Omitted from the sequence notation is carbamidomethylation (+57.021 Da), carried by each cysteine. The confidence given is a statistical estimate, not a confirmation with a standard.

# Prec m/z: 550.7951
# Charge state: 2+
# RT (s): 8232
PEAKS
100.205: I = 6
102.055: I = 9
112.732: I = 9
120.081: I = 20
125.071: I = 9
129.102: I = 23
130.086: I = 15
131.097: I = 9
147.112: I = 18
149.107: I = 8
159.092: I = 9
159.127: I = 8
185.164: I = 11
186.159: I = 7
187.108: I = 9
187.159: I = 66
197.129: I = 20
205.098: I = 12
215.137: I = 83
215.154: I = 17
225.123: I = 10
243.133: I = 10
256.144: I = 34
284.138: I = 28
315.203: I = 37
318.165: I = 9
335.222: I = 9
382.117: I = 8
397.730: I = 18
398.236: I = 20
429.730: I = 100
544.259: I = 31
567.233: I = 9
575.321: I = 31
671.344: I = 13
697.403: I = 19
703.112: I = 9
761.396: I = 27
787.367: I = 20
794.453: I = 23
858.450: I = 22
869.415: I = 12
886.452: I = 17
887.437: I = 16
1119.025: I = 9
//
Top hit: ELPWLM(ox)PAK (prob. 99%)
Modifications: oxidation on M6 | Formula: C52H81N11O13S | Backbone bonds with an ion: 5 of 8 | Precursor neutral mass: 1099.576 Da | Order not shown by the fragments: E1-L2, L5-M6, P7-A8
Annotated peaks: 102.055 = a1, 129.102 = y1-H2O, 130.086 = y1-NH3, 147.112 = y1, 159.092 = W immonium, 215.137 = a2, 225.123 = b2-H2O, 243.133 = b2, 256.144 = int(PW-CO), 284.138 = int(PW), 315.203 = y3, 397.730 = y7-CH4SO^2+, 398.236 = y4-CH4SO, 429.730 = y7^2+, 544.259 = int(PWLM(ox)), 575.321 = y5, 697.403 = y6-CH4SO, 761.396 = y6, 794.453 = y7-CH4SO, 858.450 = y7

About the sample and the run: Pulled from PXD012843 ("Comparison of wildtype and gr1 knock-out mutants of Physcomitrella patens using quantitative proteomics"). Species of origin: Physcomitrium patens. The study asks how loss of the plastid/mitochondrial glutathione reductase GR1 affects the moss proteome and redox balance. Wild-type background (redox sensor line) and gr1 knockout protonema were metabolically labelled with 15N and mixed, under low light or after 1 h of high light, with one label swap per light condition. Sample details: material: protonema; treatment: high light; time: 1 h; mixed genotypes: wild type background (plastid roGFP2 sensor line) and gr1 knockout. The proteins underwent trypsin digestion. Instrument: Q Exactive; fragmentation: HCD.